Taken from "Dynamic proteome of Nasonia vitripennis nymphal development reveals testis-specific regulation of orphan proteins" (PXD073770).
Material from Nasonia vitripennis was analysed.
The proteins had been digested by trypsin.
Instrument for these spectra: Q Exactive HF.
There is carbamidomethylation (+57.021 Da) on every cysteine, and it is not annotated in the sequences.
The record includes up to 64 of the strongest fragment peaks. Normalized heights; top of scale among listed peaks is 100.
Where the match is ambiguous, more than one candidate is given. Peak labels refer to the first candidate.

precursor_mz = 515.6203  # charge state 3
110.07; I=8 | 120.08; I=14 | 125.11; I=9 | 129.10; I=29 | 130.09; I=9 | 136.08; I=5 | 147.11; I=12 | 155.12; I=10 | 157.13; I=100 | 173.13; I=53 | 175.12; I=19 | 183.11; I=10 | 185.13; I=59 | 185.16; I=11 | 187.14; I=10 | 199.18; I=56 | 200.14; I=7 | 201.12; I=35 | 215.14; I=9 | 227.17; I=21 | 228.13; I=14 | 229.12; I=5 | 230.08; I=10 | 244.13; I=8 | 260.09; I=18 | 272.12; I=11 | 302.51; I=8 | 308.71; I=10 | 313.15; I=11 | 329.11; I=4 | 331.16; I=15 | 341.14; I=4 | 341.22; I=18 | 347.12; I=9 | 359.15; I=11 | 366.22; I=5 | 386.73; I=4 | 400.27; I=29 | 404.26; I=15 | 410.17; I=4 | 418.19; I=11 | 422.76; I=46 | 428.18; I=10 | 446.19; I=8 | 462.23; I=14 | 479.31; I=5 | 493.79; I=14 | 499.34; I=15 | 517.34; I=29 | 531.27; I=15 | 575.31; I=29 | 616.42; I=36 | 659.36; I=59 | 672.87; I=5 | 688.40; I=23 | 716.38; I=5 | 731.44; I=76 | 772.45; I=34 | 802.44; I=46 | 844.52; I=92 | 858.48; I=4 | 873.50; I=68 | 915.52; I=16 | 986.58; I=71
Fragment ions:
- 129.10: y1-H2O
- 130.09: y1-NH3
- 147.11: y1
- 173.13: a2
- 183.11: b2-H2O
- 201.12: b2
- 260.09: int. SDG
- 272.12: int. DGV
- 347.12: int. SSDG
- 359.15: int. SDGV
- 386.73: y6 2+
- 400.27: y3
- 493.79: y8 2+
- 499.34: y4
- 659.36: y5
- 672.87: y12 2+
- 716.38: y13 2+
- 772.45: y6
- 873.50: y7
- 986.58: y8
Rank 1: LSSDGVLTICVPRK (high)
Modified residues: only the fixed ones; Molecular formula: C66H117N19O21S; Monoisotopic mass: 1543.8392 Da; Intensity explained: 35%; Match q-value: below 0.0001; Protein match: SHSP domain-containing protein (100118132, A0A7M7G6A0); Taxon: Nasonia vitripennis
Likely interfering peptide: AIIDVLTKR, 2+, precursor 514.83. Ions: y1 175.12, b2 185.13, y3 404.26, y4 517.34, y5 616.42, y6 731.44, y7 844.52